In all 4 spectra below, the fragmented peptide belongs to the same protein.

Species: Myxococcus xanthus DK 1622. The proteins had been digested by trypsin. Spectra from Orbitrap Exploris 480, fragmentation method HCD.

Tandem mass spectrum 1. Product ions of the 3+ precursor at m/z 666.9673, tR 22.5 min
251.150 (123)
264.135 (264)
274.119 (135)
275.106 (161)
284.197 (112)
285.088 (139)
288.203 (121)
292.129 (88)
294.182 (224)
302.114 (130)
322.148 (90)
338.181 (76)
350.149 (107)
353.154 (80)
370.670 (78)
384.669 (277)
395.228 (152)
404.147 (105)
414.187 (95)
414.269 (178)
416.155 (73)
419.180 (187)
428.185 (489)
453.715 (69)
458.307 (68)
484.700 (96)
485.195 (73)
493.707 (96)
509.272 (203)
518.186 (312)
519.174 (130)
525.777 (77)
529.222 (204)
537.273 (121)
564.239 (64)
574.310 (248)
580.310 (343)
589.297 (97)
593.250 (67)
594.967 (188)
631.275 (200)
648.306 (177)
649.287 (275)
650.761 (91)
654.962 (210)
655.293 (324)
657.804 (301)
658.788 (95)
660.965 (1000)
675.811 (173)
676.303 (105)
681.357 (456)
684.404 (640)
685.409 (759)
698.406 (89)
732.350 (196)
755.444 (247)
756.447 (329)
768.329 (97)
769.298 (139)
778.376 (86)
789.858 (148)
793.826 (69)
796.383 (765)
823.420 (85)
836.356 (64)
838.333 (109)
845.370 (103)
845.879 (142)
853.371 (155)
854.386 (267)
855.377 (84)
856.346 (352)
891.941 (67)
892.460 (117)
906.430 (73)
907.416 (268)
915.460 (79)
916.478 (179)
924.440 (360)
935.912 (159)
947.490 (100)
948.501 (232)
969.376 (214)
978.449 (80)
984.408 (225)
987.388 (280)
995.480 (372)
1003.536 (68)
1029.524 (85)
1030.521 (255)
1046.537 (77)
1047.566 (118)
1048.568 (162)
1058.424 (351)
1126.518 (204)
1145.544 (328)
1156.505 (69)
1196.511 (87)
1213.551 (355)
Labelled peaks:
660.97 precursor-H2O+++
796.38 y7
428.19 b7-H2O++
681.36 y6
995.48 y9
924.44 y8
1213.55 y11
856.35 b7-NH3
1058.42 b9-NH3
580.31 y5
518.19 b4-H2O
987.39 b8-NH3
384.67 b6-H2O++
649.29 b5
907.42 y8-NH3
854.39 y15++
264.14 a2
294.18 y2
529.22 b9-H2O++
1126.52 y10
509.27 y4
631.28 b5-H2O
732.35 y13++
675.81 y12++
275.11 b2-NH3
935.91 y16++
395.23 y3
789.86 y14++
845.88 y15-NH3++
274.12 b2-H2O
519.17 b4-NH3
251.15 int LH
404.15 b3-NH3
768.33 b6-H2O
493.71 b8-H2O++
650.76 b11-H2O++
292.13 b2
778.38 y7-H2O
978.45 y9-NH3
338.18 int LHS
906.43 y8-H2O
793.83 b14-H2O++
453.72 y8-H2O++
593.25 b10-H2O++
Best candidate: QYEDLHSMAQDTANTFK
Chance of being right: 0.99
Likely interfering peptide: WDNC[+57.0215]APEAVLR/2 at m/z 665.81, with y2 288.20, b2 302.11, b3 416.16, y4 458.31, y6 684.40, y7 755.44, b10 1156.51

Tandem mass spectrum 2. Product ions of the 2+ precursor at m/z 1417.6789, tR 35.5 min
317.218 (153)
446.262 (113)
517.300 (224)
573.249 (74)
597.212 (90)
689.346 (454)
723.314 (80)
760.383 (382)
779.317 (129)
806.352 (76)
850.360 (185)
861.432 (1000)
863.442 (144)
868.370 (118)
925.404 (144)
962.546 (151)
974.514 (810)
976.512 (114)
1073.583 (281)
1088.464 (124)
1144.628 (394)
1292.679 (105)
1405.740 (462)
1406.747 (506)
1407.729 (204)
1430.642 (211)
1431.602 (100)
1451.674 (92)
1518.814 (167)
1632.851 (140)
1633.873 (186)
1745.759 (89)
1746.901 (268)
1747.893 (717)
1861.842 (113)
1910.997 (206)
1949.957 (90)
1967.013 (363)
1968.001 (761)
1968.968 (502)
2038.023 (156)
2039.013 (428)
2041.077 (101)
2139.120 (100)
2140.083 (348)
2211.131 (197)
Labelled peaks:
861.43 y9
974.51 y10
1406.75 y14 isotope
1405.74 y14
689.35 y7
1144.63 y12
760.38 y8
1073.58 y11
1746.90 y17
517.30 y5
850.36 b8-H2O
1518.81 y15
2038.02 y20
317.22 y3
1632.85 y16
779.32 b7-H2O
1088.46 b10
868.37 b8
446.26 y4
1949.96 y19-NH3
Best candidate: VMFSC[+57.0215]ATAGYNNINFAVITAGDAEAVK
Chance of being right: 0.99

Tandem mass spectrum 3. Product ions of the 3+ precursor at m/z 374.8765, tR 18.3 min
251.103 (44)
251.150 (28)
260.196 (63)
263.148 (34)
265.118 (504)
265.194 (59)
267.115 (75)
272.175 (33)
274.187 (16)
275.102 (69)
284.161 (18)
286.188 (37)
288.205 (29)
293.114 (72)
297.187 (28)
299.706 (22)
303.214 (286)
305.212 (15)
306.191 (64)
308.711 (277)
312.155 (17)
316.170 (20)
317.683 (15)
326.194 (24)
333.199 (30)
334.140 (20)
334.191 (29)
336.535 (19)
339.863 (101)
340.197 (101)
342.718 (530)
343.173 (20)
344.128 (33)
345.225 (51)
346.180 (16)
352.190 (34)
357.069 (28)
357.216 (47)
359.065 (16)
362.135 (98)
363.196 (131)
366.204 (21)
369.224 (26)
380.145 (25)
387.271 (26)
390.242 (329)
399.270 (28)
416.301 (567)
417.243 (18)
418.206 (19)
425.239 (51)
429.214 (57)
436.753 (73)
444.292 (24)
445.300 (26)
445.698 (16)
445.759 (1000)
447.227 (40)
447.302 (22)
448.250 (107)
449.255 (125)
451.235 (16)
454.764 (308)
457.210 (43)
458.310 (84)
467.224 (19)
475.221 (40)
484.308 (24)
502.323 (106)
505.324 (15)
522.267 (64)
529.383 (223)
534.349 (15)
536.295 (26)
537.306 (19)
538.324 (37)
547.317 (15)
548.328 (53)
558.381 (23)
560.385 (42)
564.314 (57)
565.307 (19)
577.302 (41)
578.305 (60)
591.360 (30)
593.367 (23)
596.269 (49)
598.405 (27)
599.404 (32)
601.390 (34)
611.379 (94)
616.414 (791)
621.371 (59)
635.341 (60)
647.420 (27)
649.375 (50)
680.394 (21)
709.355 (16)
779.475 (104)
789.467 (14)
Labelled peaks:
445.76 y7-H2O++
616.41 y5
416.30 y3
265.12 int EY-CO
390.24 y6++
454.76 y7++
303.21 y2
308.71 y5++
529.38 y4
779.48 y6
362.14 int EYS-H2O
293.11 int EY
275.10 int EY-H2O
265.19 y4++
251.10 int YS
286.19 y2-NH3
399.27 y3-NH3
598.41 y5-H2O
380.15 int EYS
299.71 y5-H2O++
336.54 y8+++
Best candidate: DVEYSIIKR
Chance of being right: 0.99
Likely interfering peptide: HESLELAVAR/3 at m/z 375.54, with y3 345.23, b4 467.22, b5 596.27, b6 709.36

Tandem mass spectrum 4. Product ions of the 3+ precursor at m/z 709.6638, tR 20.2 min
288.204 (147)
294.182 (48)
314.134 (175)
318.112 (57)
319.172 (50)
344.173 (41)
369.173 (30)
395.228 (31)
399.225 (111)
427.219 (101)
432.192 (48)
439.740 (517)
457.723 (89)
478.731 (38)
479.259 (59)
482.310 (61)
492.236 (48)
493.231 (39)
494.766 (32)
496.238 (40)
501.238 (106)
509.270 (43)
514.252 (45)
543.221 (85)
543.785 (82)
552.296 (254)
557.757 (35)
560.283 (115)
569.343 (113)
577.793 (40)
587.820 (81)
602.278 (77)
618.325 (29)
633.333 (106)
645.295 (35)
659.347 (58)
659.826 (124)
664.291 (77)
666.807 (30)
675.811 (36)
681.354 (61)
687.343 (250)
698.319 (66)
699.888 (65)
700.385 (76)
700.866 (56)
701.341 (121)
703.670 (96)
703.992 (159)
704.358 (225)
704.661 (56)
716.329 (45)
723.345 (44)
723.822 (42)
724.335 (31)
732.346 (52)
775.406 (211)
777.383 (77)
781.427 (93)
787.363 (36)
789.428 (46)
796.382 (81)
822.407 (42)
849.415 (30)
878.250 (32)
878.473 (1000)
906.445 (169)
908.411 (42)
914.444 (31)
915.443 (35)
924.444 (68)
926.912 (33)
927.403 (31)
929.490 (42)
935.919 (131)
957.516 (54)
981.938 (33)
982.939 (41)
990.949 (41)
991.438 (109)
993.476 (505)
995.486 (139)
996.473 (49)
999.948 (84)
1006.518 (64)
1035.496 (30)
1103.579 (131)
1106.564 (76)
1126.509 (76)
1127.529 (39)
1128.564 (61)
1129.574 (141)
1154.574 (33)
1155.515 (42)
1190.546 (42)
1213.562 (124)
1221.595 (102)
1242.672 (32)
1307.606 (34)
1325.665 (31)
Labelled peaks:
906.45 y8-H2O
703.99 precursor-NH3+++
995.49 y9
935.92 y16++
1213.56 y11
991.44 y17-NH3++
501.24 b8++
703.67 precursor-H2O+++
457.72 b7++
999.95 y17++
796.38 y7
777.38 b6
602.28 b10++
664.29 b5
1126.51 y10
924.44 y8
681.35 y6
732.35 y13++
492.24 y4-NH3
294.18 y2
723.35 y13-H2O++
509.27 y4
908.41 b16-H2O++
723.82 b12++
990.95 b17++
675.81 y12++
557.76 b9-H2O++
915.44 b7 isotope
981.94 b17-H2O++
926.91 y16-H2O++
395.23 y3
914.44 b7
927.40 y16-NH3++
666.81 y12-H2O++
Best candidate: KQYEDLHSMAQDTANTFK
Chance of being right: 0.99

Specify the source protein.
Adventurous gliding motility protein AglS (aglS, Q1CX96).

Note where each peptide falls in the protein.
KQYEDLHSMAQDTANTFK (124-141), QYEDLHSMAQDTANTFK (125-141), DVEYSIIKR (151-159), VMFSCATAGYNNINFAVITAGDAEAVK (160-186).

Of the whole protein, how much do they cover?
The protein has 194 residues and they cover 54 of them (28%).